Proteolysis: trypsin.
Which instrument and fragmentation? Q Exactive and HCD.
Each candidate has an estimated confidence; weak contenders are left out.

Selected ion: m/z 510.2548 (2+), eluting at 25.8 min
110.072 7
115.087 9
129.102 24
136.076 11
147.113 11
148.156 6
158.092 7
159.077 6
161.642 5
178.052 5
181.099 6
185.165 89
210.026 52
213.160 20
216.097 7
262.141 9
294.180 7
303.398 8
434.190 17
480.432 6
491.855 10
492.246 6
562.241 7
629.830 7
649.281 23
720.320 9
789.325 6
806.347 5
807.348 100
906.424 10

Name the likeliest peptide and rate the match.
#1 LVSASQGDDK (almost certain)

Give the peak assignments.
807.348 (y8); 185.165 (a2); 129.102 (y1-H2O); 649.281 (y6); 213.160 (b2); 434.190 (y4); 147.113 (y1); 906.424 (y9); 720.320 (y7); 262.141 (y2); 216.097 (SQ internal); 562.241 (y5); 159.077 (SA internal)

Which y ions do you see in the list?
y1, y2, y4, y5, y6, y7, y8 and y9.

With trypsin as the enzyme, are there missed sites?
No, none.